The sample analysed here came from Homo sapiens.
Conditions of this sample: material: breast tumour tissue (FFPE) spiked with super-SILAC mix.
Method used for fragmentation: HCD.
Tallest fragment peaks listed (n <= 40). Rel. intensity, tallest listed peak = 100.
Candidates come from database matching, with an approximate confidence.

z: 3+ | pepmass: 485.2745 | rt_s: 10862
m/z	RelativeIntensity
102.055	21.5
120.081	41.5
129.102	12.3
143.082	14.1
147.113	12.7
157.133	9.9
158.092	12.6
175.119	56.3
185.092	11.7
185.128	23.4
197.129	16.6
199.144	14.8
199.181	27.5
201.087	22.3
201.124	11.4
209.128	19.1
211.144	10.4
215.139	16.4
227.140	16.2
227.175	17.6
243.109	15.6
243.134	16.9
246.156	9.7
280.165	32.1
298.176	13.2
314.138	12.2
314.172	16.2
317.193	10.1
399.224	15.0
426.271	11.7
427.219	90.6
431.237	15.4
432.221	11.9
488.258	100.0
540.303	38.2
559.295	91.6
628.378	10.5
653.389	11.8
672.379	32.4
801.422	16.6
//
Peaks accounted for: 175.119 is y1, 246.156 is y2, 317.193 is y3, 431.237 is y4, 488.258 is y5, 559.295 is y6, 672.379 is y7, 801.422 is y8, 227.140 is b2, 298.176 is b3, 427.219 is b4, 540.303 is b5, 653.389 is b6, 158.092 is y1-NH3, 209.128 is b2-H2O, 280.165 is b3-H2O, 199.144 is a2, 399.224 is a4, 143.082 is internal-AA, 157.133 is internal-LA-CO, 185.128 is internal-LA, 199.181 is internal-IL-CO, 201.087 is internal-AE, 215.139 is internal-EI-CO, 227.175 is internal-IL, 243.109 is internal-AGN, 243.134 is internal-EI, 314.172 is internal-AEI, 102.055 is imm E
Assignment: [Acetyl]-LAAEILELAGNAAR
How sure: 99%
Elemental formula: C63H108N18O21; Error: +5.5 ppm; Bonds covered: 12 of 13; From protein: Core histone macro-H2A.2 (MACROH2A2, Q9P0M6); Residues: 56-69; Species: Homo sapiens